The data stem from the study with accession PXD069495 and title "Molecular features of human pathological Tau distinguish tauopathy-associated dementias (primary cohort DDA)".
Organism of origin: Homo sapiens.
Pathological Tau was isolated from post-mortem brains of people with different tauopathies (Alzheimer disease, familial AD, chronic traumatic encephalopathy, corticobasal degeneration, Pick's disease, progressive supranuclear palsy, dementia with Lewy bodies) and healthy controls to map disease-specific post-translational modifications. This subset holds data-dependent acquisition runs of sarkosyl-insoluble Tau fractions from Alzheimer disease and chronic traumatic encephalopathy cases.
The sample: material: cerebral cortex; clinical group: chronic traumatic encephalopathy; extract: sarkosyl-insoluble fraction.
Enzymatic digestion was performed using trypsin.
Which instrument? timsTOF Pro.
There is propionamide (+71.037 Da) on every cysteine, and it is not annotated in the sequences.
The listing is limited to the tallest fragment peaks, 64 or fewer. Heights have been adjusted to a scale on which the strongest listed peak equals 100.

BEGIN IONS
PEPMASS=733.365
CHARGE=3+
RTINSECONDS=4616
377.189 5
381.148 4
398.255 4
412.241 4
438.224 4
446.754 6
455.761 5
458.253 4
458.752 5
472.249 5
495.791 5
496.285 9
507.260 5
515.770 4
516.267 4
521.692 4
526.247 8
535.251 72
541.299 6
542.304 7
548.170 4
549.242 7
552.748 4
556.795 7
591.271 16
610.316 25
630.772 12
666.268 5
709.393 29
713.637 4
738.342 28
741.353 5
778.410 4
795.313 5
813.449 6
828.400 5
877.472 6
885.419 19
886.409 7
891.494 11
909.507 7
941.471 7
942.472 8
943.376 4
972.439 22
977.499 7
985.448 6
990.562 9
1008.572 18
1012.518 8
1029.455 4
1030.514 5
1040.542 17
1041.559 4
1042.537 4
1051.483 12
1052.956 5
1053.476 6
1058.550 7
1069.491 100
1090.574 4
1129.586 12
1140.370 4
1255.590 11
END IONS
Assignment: KP[+15.9949]VTDCVISVPSFFTDAER
Match probability: 0.30
Next best: other [0.70]
Observed mass: 2197.073 Da
Peak labels: 591.271 = y5, 738.342 = y6, 885.419 = y7, 972.439 = y8, 1069.491 = y9, 535.251 = y9^2+, 1255.590 = y11, 472.249 = b8^2+, 1030.514 = b9, 515.770 = b9^2+, 1129.586 = b10, 1051.483 = y9-H2O, 526.247 = y9-H2O^2+, 1012.518 = b9-H2O, 507.260 = b9-NH3^2+, 556.795 = b10-NH3^2+, 516.267 = b9^2+ isotope